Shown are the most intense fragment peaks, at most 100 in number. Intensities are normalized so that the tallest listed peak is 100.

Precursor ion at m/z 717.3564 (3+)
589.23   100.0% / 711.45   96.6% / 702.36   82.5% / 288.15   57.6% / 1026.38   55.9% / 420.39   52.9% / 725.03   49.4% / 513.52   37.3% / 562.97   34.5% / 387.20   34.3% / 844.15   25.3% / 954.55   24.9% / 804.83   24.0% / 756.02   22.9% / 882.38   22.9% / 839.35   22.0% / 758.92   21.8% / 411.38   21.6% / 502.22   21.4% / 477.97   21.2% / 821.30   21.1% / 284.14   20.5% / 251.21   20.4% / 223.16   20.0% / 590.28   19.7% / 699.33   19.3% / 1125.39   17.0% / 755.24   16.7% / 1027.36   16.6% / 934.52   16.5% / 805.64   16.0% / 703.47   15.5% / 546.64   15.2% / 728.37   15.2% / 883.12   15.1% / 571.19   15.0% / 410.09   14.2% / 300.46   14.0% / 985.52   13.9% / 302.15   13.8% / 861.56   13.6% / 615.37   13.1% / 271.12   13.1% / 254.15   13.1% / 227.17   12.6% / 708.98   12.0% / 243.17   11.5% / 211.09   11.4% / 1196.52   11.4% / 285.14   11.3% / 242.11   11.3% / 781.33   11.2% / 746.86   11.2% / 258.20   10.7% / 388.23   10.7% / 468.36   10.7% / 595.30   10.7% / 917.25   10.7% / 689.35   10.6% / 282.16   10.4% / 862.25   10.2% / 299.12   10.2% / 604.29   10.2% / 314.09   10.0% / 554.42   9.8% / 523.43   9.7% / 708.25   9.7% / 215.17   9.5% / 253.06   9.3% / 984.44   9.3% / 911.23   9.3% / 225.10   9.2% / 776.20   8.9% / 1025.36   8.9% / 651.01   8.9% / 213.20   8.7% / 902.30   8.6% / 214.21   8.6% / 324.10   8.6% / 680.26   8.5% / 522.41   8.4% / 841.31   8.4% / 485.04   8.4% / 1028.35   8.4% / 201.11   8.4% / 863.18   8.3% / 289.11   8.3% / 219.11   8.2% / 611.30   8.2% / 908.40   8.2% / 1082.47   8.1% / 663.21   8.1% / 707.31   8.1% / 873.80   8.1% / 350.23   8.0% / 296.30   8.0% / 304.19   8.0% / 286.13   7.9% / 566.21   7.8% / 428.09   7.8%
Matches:
  YSFDRLEDVADHISDVLR, firm
Mods: none
Molecular formula: C94H144N26O32
Monoisotopic mass: 2149.0440 Da
Error: +1.6 ppm
Share of listed intensity explained: 46%
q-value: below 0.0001
Protein: DNA-binding transcriptional activator AdeR (adeR, P71073)
Species: Bacillus subtilis
Neutral mass: 2149.047 Da
Peak annotations: y2 288.15, y3 387.20, y4 502.22, y5 589.23, y6 702.36, y7 839.35, y7^2 420.39, y8 954.55, y9^2 513.52, y10^2 562.97, b8 1026.38, b9 1125.39, b10 1196.52, b12^2 725.03, b13^2 781.33, b15^2 882.38, y2-17 271.12, p-18^3 711.45, y3 M+1 388.23, y5 M+1 590.28, y6 M+1 703.47, b8 M+1 1027.36

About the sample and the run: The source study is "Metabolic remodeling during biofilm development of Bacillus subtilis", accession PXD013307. The sample originates from Bacillus subtilis subsp. subtilis NCIB 3610 = ATCC 6051 = DSM 10. Proteins were digested with trypsin. How were the ions fragmented? By HCD. Expect fragment mass errors of up to 0.5 m/z.